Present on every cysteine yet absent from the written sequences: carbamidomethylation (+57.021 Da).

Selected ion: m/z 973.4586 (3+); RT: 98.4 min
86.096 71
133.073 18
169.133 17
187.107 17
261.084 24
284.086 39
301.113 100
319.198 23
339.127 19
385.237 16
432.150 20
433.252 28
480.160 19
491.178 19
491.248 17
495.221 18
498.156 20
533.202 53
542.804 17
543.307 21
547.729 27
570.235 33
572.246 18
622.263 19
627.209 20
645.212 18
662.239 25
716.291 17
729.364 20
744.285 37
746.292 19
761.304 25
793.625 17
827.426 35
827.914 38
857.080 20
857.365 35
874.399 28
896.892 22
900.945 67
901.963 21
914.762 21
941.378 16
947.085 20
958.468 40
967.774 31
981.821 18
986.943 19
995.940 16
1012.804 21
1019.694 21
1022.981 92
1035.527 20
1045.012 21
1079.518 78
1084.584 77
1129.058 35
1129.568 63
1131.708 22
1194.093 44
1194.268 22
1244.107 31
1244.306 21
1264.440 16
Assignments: y10 = 1084.584, y10++ = 542.804, y15++ = 827.426, y16++ +F = 900.945, y17++ +D = 958.468, y18++ +E = 1022.981, y19++ +I = 1079.518, y20++ +V = 1129.058, y22++ +TE = 1244.107, b3 +GNE = 301.113, b4 +M = 432.150, b5 +T = 533.202, b6 +E = 662.239, b7 +V = 761.304, b8 +I = 874.399, b3-NH3 = 284.086, b6-NH3 = 645.212, b7-NH3 = 744.285, b8-NH3 = 857.365, precursor-NH3+++ = 967.774, int(EMTE) = 491.178, int(PELDD) = 570.235, imm. L/I = 86.096, y10++ isotope = 543.307, y20++ isotope = 1129.568
Ranking:
- GNEMTEVIEDFPELDDPKTGNPLMAR, 90%
PTMs: none; Elemental formula: C124H196N32O45S2; Monoisotopic mass: 2917.3474 Da; Cleavages seen: 10 of 25; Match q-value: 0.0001; Precursor neutral mass: 2917.354 Da; Stretches of unproven order: G1-E3, P12-D16, P17-R26

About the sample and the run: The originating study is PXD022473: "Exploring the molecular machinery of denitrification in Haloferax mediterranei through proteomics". Sample origin: Haloferax mediterranei ATCC 33500. Sample conditions: strain: R-4 (ATCC 33500); material: membrane fraction (detergent micelles); genotype: wild type; treatment: anaerobic with 50 mM nitrate (denitrifying); time: 6 days anaerobic incubation; medium: 20% salt water with 0.5% yeast extract; extract: Triton X-100 solubilised membrane proteins; method: reversed-phase peptide LC, positive ESI QTOF, Auto MS/MS. The protein sample was treated with trypsin for digestion. Peptides were fragmented with CID.